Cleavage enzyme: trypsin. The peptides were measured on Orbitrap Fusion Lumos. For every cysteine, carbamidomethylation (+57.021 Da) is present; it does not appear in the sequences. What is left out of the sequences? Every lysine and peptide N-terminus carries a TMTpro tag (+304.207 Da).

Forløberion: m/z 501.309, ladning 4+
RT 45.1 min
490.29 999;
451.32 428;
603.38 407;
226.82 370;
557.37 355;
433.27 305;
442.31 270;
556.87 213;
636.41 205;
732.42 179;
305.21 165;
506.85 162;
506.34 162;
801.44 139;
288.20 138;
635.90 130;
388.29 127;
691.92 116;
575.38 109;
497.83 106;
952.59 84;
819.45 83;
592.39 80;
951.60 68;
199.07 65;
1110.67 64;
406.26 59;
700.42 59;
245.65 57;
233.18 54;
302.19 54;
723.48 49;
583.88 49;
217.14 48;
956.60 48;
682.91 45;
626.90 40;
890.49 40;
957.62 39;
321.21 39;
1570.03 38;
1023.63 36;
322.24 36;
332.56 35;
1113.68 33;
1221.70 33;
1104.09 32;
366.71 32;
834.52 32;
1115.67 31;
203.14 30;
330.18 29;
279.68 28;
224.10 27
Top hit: QGIESATQKK - very strong
Mods: only the fixed ones
Share of listed intensity explained: 61%
Cleavages seen: 9 of 9
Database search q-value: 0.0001
Observed mass: 2001.207 Da
Residues whose order the peaks leave open: none
Fragment ions: 305.21 (cleaved tag) | 433.27 (b1) | 442.31 (y2^2+) | 451.32 (y1) | 490.29 (b2) | 497.83 (y3-NH3^2+) | 506.34 (y3^2+) | 506.85 (y3^2+ M+1) | 556.87 (y4^2+) | 575.38 (a3) | 592.39 (y5^2+) | 603.38 (b3) | 626.90 (y6-H2O^2+) | 635.90 (y6^2+) | 700.42 (y7^2+) | 732.42 (b4) | 801.44 (b5-H2O) | 819.45 (b5) | 890.49 (b6)